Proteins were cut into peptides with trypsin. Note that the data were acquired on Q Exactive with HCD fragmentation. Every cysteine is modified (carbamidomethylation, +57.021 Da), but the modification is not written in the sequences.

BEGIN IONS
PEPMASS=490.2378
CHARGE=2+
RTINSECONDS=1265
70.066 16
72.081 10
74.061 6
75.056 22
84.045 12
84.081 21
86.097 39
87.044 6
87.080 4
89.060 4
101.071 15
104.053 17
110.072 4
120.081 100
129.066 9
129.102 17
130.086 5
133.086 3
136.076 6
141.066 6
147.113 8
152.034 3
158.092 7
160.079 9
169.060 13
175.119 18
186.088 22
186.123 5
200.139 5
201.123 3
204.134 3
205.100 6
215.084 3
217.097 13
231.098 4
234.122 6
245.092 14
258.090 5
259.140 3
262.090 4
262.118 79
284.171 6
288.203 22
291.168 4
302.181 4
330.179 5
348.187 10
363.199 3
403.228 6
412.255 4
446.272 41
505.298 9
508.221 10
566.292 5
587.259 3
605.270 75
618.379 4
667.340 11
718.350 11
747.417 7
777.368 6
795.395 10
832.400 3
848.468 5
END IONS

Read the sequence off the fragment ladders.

Since the precursor at m/z 490.2378 has charge 2+, its neutral mass is 978.461 Da.

With water plus a proton (19.018) as the starting point, the y ladder from the C-terminus reads:
y1 147.113: +128.095 = K
y2 204.134: +57.021 = G
y3 291.168: +87.034 = S
y4 348.187: +57.019 = G
y5 508.221: +160.034 = C(+57.02)
y6 605.270: +97.049 = P
y7 718.350: +113.080 = L/I
y8 832.400: +114.050 = N
Between the last y ion and the whole peptide (MH+): 147.07 = F

Peptide matched to the spectrum: FNIPCGSGK, computed mass 978.459 Da. Caveat: nothing in these steps tells L from I.

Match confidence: 0.99
Identified fragments: 120.081 (Imm-F) | 262.118 (b2+) | 605.270 (y6+) | 86.097 (Imm-L/I) | 84.081 (Imm-K-NH3) | 129.102 (y1-H2O+) | 70.066 (Imm-P) | 245.092 (b2-NH3+) | 718.350 (y7+) | 508.221 (y5+) | 348.187 (y4+) | 147.113 (y1+) | 234.122 (a2+) | 186.123 (y2-H2O+) | 130.086 (y1-NH3+) | 258.090 (PC internal) | 330.179 (y4-H2O+) | 291.168 (y3+) | 204.134 (y2+) | 587.259 (y6-H2O+) | 832.400 (y8+)